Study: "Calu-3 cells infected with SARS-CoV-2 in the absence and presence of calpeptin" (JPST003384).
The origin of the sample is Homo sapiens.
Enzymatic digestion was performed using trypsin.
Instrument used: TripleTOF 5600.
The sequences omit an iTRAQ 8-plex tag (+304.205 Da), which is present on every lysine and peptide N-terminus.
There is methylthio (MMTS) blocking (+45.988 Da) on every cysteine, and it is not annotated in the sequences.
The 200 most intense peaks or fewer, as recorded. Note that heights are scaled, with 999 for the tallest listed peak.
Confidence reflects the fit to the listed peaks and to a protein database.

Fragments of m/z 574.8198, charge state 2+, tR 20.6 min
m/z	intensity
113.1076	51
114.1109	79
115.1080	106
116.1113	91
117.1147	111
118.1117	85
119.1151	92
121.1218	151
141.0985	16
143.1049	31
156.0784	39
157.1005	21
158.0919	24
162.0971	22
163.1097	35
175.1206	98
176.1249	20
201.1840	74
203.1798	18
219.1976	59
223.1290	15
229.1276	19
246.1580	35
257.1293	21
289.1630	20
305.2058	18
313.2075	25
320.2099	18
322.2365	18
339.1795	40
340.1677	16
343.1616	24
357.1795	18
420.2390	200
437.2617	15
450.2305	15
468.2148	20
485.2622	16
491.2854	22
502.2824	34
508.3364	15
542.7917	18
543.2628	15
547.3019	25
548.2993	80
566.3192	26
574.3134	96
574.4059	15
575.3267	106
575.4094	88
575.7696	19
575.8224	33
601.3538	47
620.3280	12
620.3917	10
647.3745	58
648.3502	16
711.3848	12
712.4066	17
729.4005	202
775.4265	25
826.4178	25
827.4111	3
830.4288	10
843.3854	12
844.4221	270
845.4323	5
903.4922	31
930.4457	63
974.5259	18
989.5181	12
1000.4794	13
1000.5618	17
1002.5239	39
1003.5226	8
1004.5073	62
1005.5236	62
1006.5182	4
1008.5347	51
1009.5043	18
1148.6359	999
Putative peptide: DQVQQAR - high
Modified residues: only the fixed ones
Calculated mass: 1147.6252 Da
Precursor mass error: -0.2 ppm
Share of listed intensity explained: 60%
Source protein: Perilipin-3 (PLIN3, O60664)
Protein positions: 357-363
Taxon: Homo sapiens
Neutral mass: 1147.625 Da
Order not shown by the fragments: none
Labelled peaks:
113.1076 tag reporter
114.1109 tag reporter
115.1080 tag reporter
116.1113 tag reporter
117.1147 tag reporter
118.1117 tag reporter
119.1151 tag reporter
121.1218 tag reporter
158.0919 y1-NH3+
175.1206 y1+
176.1249 y1+ iso1
229.1276 y2-NH3+
246.1580 y2+
420.2390 b1+
502.2824 y4+
548.2993 b2+
566.3192 precursor-NH3++
601.3538 y5+
647.3745 b3+
729.4005 y6+
775.4265 b4+
903.4922 b5+
974.5259 b6+
1148.6359 precursor+